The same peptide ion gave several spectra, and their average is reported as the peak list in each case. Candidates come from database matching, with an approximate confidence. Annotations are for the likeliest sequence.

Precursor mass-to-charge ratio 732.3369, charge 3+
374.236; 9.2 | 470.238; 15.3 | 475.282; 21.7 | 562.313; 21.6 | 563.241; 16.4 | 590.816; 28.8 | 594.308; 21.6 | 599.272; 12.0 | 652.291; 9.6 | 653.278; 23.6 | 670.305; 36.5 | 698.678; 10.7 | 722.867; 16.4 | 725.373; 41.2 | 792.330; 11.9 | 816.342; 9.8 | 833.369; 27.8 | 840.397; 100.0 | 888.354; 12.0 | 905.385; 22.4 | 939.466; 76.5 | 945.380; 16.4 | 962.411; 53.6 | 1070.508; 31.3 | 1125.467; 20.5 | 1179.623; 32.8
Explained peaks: y7 at 840.397 | y8 at 939.466 | b9 at 962.411 | y6 at 725.373 | b7 at 670.305 | y9 at 1070.508 | b8 at 833.369 | b7-NH3 at 653.278 | y4 at 475.282 | y5 at 562.313 | b10 at 1125.467 | b9-NH3 at 945.380 | y8 2+ at 470.238 | b6 at 599.272 | b8-NH3 at 816.342 | b7-H2O at 652.291 | y3 at 374.236
Match: VNAQADAYEYMVDYSTINK
How sure: 99%
Mods: none
Elemental formula: C96H143N23O34S
Calculated mass: 2193.9888 Da
Matched intensity: 75%
Residues whose order the peaks leave open: V1-D6, I17-K19

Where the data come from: Material from Zea mays was analysed. Spectra were acquired by CID fragmentation.